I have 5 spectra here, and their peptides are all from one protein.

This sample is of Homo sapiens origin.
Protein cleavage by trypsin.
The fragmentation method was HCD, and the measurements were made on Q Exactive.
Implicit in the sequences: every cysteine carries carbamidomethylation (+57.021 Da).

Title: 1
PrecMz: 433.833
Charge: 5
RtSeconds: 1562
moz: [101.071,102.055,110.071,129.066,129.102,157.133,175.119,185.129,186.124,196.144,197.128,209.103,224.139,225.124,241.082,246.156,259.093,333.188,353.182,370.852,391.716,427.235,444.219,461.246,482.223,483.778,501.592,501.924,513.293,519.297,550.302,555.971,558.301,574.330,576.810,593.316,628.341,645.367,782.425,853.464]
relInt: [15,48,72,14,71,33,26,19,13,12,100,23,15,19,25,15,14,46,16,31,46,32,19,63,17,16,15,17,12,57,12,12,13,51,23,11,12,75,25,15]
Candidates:
- QLEEEGKAKN[Deamidated]ALAHALQSAR	confident
Peak assignments: {"101.071": "a1", "102.055": "E immonium", "110.071": "H immonium", "157.133": "internal-AL-CO", "175.119": "y1", "185.129": "internal-AL", "186.124": "internal-GK", "209.103": "internal-AH", "224.139": "b2-H2O", "225.124": "b2-NH3", "241.082": "internal-EE-H2O", "246.156": "y2", "259.093": "internal-EE", "333.188": "y3", "353.182": "b3-H2O", "391.716": "y7 2+", "427.235": "y8 2+", "444.219": "y4-NH3", "461.246": "y4", "482.223": "b4-H2O", "483.778": "y9 2+", "519.297": "y10 2+", "555.971": "y16 3+", "574.330": "y5", "576.810": "y11 2+", "628.341": "y6-NH3", "645.367": "y6", "782.425": "y7", "853.464": "y8"}

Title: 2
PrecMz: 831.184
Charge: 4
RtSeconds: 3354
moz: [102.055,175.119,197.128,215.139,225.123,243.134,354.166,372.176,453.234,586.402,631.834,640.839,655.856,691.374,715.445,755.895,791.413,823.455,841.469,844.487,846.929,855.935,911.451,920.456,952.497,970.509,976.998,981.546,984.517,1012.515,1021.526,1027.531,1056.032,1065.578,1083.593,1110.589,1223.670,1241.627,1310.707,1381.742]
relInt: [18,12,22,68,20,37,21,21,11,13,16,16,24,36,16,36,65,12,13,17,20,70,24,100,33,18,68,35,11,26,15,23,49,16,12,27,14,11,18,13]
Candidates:
- Q[Deamidated]LEVEKLELQSALEEAEASLEHEEGKILR	confident
Peak assignments: {"102.055": "a1", "175.119": "y1", "215.139": "a2", "225.123": "b2-H2O", "243.134": "b2", "354.166": "b3-H2O", "372.176": "b3", "453.234": "b4-H2O", "586.402": "y5", "640.839": "b11-H2O 2+", "655.856": "y11 2+", "691.374": "y12 2+", "715.445": "y6", "755.895": "y13 2+", "791.413": "y14 2+", "823.455": "b7-H2O", "841.469": "b7", "844.487": "y7", "846.929": "y15-H2O 2+", "855.935": "y15 2+", "911.451": "y16-H2O 2+", "920.456": "y16 2+", "952.497": "b8-H2O", "970.509": "b8", "976.998": "y17 2+", "981.546": "y8", "1012.515": "y18 2+", "1056.032": "y19 2+", "1065.578": "b9-H2O", "1083.593": "b9", "1110.589": "y9", "1223.670": "y10", "1310.707": "y11", "1381.742": "y12"}

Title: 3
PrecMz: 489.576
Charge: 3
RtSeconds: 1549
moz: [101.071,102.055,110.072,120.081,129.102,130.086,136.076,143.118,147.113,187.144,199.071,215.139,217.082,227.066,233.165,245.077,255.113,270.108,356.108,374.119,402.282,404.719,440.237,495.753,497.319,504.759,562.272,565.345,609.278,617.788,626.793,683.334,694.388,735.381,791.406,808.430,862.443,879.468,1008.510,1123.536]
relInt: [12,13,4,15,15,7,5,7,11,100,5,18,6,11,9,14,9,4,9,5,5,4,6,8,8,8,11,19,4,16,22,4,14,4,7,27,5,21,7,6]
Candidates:
- TLEDQ[Deamidated]ANEYRVK	confident
Peak assignments: {"102.055": "E immonium", "129.102": "y1-H2O", "130.086": "y1-NH3", "136.076": "Y immonium", "147.113": "y1", "187.144": "a2", "215.139": "b2", "217.082": "internal-ED-CO", "227.066": "internal-ED-H2O", "245.077": "internal-ED", "356.108": "internal-EDQ[Deamidated]-H2O", "374.119": "internal-EDQ[Deamidated]", "402.282": "y3", "404.719": "y6 2+", "440.237": "y7 2+", "495.753": "y8-H2O 2+", "504.759": "y8 2+", "562.272": "y9 2+", "565.345": "y4", "617.788": "y10-H2O 2+", "626.793": "y10 2+", "683.334": "y11 2+", "694.388": "y5", "791.406": "y6-NH3", "808.430": "y6", "862.443": "y7-NH3", "879.468": "y7", "1008.510": "y8", "1123.536": "y9"}

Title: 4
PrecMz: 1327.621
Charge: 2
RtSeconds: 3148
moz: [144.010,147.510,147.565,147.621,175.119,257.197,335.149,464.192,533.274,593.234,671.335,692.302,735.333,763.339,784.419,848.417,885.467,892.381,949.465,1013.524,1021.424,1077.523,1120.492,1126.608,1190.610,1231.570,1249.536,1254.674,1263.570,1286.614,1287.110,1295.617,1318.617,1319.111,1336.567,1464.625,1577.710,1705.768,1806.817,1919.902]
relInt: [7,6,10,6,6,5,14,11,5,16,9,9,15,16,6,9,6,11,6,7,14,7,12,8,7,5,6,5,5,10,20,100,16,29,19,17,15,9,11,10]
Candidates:
- KKM[Oxidation]ESDLTQLQSEVEEAVQ[Deamidated]ECR	confident
Peak assignments: {"175.119": "y1", "257.197": "b2", "335.149": "y2", "464.192": "y3", "533.274": "b4", "593.234": "y4", "671.335": "b6-CH4SO", "692.302": "y5", "735.333": "b6", "763.339": "y6", "784.419": "b7-CH4SO", "848.417": "b7", "885.467": "b8-CH4SO", "892.381": "y7", "949.465": "b8", "1013.524": "b9-CH4SO", "1021.424": "y8", "1077.523": "b9", "1120.492": "y9", "1126.608": "b10-CH4SO", "1190.610": "b10", "1231.570": "y21-CH4SO 2+", "1249.536": "y10", "1254.674": "b11-CH4SO", "1263.570": "y21 2+", "1295.617": "prec-CH4SO 2+", "1318.617": "prec-H2O 2+", "1319.111": "prec-NH3 2+", "1336.567": "y11", "1464.625": "y12", "1577.710": "y13", "1705.768": "y14", "1806.817": "y15", "1919.902": "y16"}

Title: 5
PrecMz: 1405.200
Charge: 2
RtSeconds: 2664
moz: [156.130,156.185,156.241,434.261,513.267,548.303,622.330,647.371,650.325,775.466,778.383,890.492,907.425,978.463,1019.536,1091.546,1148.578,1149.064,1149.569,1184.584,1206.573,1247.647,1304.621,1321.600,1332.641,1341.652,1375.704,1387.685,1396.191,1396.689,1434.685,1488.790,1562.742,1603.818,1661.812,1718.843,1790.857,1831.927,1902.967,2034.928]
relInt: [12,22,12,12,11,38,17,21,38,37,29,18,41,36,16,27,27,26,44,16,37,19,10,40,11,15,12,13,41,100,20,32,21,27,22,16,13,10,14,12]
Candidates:
- ALQEAHQQ[Deamidated]ALDDLQVEEDKVNSLSK	probable
Peak assignments: {"434.261": "y4", "513.267": "b5", "548.303": "y5", "622.330": "a6", "647.371": "y6", "650.325": "b6", "775.466": "y7", "778.383": "b7", "890.492": "y8", "907.425": "b8", "978.463": "b9", "1019.536": "y9", "1091.546": "b10", "1148.578": "y10", "1149.064": "y20 2+", "1149.569": "y20 2+ iso1", "1184.584": "y21 2+", "1206.573": "b11", "1247.647": "y11", "1304.621": "y23-NH3 2+", "1321.600": "b12", "1375.704": "y12", "1396.191": "prec-H2O 2+", "1396.689": "prec-NH3 2+", "1434.685": "b13", "1488.790": "y13", "1562.742": "b14", "1603.818": "y14", "1661.812": "b15", "1718.843": "y15", "1790.857": "b16", "1831.927": "y16", "1902.967": "y17", "2034.928": "b18"}

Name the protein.
Myosin-6 (MYH6, P13533).